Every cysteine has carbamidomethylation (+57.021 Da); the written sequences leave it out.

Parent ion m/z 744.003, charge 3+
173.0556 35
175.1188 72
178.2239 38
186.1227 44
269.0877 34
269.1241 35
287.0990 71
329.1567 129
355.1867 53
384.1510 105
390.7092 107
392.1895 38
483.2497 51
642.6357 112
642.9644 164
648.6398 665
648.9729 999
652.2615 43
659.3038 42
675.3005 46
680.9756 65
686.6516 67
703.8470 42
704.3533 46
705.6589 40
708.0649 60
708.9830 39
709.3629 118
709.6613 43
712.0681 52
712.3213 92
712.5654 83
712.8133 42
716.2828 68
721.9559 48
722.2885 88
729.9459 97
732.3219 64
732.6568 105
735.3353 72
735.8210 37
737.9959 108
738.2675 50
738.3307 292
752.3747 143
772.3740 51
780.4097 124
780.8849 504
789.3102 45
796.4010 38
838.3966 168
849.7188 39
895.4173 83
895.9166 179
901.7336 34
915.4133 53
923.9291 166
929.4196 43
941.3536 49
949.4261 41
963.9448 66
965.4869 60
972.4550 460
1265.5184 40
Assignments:
648.97 → y19+++ iso1
648.64 → y19+++
780.88 → y15++
972.46 → y19++
738.33 → prec-NH3+++
838.40 → y16++
923.93 → y18++
752.37 → y14++
329.16 → internal GRD
780.41 → y7
738.00 → prec-H2O+++
390.71 → y7++
384.15 → b4
895.42 → y17++
175.12 → y1
287.10 → b3
686.65 → y20+++
963.94 → y19-NH3++
965.49 → y9
915.41 → y18-NH3++
483.25 → y9++
772.37 → y15-NH3++
704.35 → y13++ iso1
186.12 → internal KG
703.85 → y13++
1265.52 → b13
705.66 → y21+++
173.06 → b2
269.12 → internal GNP
269.09 → b3-H2O
Interpretation: DGNPGNDGPP(ox)GRDGQPGHKGER
ID confidence: 70%
Observed mass: 2228.987 Da

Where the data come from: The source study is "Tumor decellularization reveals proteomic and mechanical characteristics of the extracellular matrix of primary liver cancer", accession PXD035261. Sampled organism(s): Homo sapiens. The protease used was trypsin. Acquisition details: instrument Orbitrap Fusion Lumos, fragmentation HCD.